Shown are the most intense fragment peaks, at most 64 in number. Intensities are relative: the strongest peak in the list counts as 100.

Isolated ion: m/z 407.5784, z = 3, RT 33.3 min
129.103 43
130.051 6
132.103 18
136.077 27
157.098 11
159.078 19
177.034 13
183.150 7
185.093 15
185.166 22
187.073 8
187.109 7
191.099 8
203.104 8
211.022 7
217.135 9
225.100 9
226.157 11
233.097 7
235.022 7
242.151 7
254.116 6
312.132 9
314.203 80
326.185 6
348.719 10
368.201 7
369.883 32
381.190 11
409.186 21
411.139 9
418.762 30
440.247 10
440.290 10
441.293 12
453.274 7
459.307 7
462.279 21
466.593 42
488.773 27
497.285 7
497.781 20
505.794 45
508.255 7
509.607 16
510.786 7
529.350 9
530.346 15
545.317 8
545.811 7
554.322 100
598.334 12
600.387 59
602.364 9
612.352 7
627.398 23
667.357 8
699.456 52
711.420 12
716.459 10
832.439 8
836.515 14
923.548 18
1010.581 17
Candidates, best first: {"LPSSHVARLQI": 0.99}
Modifications: none
Calculated mass: 1219.7037 Da
Precursor error: +7.9 ppm
Explained intensity: 45%
Bond coverage: 8 of 10
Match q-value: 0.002
Protein match: Structural maintenance of chromosomes flexible hinge domain-containing protein 1 (SMCHD1, A6NHR9)
Taxon: Homo sapiens
Observed mass: 1219.713 Da
Order not fixed by the main ion series: R8-Q10
Labelled peaks: [(132.103, "y_1"), (183.150, "a_2"), (242.151, "y_2-H2O"), (312.132, "int. SSH"), (369.883, "y_10+++"), (409.186, "int. PSSH"), (418.762, "y_7++"), (453.274, "y_8-H2O++"), (462.279, "y_8++"), (497.285, "y_9-NH3++"), (505.794, "y_9++"), (508.255, "int. PSSHV"), (529.350, "y_4"), (545.317, "b_10++"), (545.811, "y_10-NH3++"), (554.322, "y_10++"), (600.387, "y_5"), (699.456, "y_6"), (836.515, "y_7"), (923.548, "y_8"), (1010.581, "y_9")]

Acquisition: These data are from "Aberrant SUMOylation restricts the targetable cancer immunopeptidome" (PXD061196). Sample origin: Homo sapiens. Recorded for this sample: strain: Karpas-1106P; material: cells (cell line); health: primary mediastinal large B-cell lymphoma; extract: HLA class-I bound peptides (W6/32 immunopurification). The peptides were analyzed without enzymatic digestion. The instrument in this experiment was Q Exactive; ions were fragmented by HCD.